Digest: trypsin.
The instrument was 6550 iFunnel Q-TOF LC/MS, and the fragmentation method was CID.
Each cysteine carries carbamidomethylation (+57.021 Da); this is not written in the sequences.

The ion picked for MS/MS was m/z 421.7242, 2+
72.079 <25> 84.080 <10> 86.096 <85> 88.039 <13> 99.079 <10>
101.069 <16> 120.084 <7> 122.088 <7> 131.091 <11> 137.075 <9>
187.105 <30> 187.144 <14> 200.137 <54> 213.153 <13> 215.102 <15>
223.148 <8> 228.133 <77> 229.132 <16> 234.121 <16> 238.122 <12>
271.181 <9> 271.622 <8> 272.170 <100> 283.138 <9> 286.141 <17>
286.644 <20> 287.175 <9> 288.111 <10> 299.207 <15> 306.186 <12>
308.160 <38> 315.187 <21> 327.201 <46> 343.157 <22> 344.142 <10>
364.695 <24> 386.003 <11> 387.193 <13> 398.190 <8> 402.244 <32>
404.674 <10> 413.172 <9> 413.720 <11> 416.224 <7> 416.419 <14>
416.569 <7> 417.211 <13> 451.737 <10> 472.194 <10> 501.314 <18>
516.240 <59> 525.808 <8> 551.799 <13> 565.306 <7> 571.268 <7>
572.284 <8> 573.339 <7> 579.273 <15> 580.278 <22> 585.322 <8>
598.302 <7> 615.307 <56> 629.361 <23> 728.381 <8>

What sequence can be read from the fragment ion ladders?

For precursor m/z 421.7242 and charge 2+: neutral mass 841.434 Da.

y ladder from the C-terminus, baseline water + proton = 19.018:
y2 272.170: +253.152 = a gap, perhaps P + R
y3 387.193: +115.023 = D
y4 516.240: +129.047 = E
y5 615.307: +99.067 = V
y6 728.381: +113.074 = L/I
Interval from the last y ion to the full peptide (MH+): 114.06 = maybe N, or G + G

Beginning at a proton (1.007), read the b ions from the N-terminus:
b 228.133: +227.126 = a gap, perhaps A + R, or L/I + N, or Q + V
b 327.201: +99.068 = V
b 571.268: +244.067 = a gap, perhaps D + E
Whole peptide (MH+, less water) minus the last b ion: 253.16 = a gap, perhaps P + R

Result: <114.06>LVED<253.152>, incomplete where a mass is shown. L = Leu or Ile.

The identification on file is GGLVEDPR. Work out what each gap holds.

114.06 = GG (calculated 114.043)
253.152 = PR (calculated 253.154)
Peptide mass: 841.429 Da (calculated).

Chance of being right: 95%
Fragment matches: 72.079 V immonium; 86.096 L/I immonium; 88.039 D immonium; 200.137 a3; 228.133 b3; 272.170 y2; 299.207 a4; 308.160 y5++; 327.201 b4; 344.142 internal VED; 364.695 y6++; 387.193 y3; 516.240 y4; 571.268 b6; 615.307 y5; 728.381 y6